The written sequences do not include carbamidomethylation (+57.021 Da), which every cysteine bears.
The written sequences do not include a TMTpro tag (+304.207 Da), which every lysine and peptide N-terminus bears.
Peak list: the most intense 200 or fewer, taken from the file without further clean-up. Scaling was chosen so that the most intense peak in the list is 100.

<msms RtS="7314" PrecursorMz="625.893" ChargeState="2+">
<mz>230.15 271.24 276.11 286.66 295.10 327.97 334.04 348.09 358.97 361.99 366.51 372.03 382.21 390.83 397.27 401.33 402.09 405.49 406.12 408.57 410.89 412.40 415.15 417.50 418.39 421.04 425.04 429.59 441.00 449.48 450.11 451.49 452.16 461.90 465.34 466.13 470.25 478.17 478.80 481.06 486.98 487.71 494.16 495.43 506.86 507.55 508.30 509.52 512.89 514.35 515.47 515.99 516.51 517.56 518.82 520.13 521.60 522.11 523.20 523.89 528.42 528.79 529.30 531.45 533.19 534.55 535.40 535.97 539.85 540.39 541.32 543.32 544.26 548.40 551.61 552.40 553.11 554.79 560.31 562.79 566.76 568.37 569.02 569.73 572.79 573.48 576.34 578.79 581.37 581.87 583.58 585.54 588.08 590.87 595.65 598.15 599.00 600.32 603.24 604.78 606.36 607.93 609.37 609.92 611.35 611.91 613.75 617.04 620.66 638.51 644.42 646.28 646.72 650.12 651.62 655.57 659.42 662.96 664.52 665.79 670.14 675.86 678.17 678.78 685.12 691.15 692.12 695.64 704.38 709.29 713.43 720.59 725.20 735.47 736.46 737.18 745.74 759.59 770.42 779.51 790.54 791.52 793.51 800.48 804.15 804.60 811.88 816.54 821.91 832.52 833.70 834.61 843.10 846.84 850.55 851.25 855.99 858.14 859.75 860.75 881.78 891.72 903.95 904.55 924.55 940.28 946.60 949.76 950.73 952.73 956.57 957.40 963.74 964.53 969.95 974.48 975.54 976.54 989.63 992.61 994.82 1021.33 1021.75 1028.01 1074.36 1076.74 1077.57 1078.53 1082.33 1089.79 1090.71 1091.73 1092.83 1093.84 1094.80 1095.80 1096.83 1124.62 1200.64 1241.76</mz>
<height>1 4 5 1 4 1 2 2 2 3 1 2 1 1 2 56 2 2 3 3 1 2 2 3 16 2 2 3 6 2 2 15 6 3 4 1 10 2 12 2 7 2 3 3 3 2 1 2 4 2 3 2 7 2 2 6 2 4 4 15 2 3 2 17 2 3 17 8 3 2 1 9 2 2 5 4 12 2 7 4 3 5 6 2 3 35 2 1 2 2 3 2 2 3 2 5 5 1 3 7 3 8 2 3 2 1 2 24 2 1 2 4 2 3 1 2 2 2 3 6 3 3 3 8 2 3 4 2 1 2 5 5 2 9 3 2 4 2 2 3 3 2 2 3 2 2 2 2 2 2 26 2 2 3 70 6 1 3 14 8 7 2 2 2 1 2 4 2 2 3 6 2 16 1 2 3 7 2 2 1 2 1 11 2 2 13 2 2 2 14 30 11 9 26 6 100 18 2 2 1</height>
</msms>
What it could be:
#1 LLFGDLLR (confident, 99%)
Modified residues: only the fixed ones
Formula: C53[13C]7H100N12[15N]2O14
Theoretical neutral mass: 1249.7719 Da
Share of listed intensity explained: 27%
Bonds covered: 7 of 7
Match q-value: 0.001
Protein: Cytoplasmic dynein 2 heavy chain 1 (Dync2h1, Q45VK7)
Location: 1228-1235
Taxon: Mus musculus
Observed mass: 1249.771 Da
Residues the ladder does not order: none
Matched peaks: 401.33 y3 +LLR, 573.48 y5 +GD, 833.70 y7 +LF, 418.39 b1 +L, 531.45 b2 +L, 735.47 b4 +FG, 850.55 b5 +D, 963.74 b6 +L, 1076.74 b7 +L, 271.24 y2-NH3, 617.04 precursor-H2O^2, 736.46 b4 13C, 834.61 y7 13C, 1077.57 b7 13C

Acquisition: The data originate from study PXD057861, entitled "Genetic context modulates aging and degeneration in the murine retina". The sample is from Mus musculus. The sample: material: retina; mixed conditions: nine mouse strains at 4, 12 and 18 months, both sexes, plus pooled carrier channel. The digestion used trypsin. Spectra were acquired by CID fragmentation; the instrument was Orbitrap Eclipse. Expect fragment mass errors of up to 0.5 m/z.